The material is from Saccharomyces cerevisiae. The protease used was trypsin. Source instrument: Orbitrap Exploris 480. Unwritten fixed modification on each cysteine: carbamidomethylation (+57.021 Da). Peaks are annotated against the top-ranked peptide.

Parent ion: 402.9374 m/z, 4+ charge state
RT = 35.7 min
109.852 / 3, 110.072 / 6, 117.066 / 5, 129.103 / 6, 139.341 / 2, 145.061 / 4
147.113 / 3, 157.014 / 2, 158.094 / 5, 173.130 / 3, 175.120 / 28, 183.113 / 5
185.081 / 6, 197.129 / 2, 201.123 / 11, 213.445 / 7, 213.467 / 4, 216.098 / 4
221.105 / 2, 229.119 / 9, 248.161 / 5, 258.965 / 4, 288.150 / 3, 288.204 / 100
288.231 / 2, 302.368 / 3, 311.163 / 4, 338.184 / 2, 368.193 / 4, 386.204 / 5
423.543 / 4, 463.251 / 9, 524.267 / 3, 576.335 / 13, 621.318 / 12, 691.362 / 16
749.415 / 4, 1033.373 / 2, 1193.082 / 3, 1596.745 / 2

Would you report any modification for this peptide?
Yes. Mods: oxidation on M8.

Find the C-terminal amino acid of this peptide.
That is arginine (R).

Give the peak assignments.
{"175.120": "y1 +R", "338.184": "y2 +Y", "524.267": "y3 +W", "621.318": "y4 +P", "311.163": "y4^2", "749.415": "y5 +K", "145.061": "b2 +GS", "158.094": "y1-17", "117.066": "a2", "110.072": "Imm-H"}

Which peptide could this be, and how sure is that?
GSNESTHM(ox)KPWYR (high)

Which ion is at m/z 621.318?
At m/z 621.318: y4, corresponding to the last 4 residues (PWYR), charge 1+.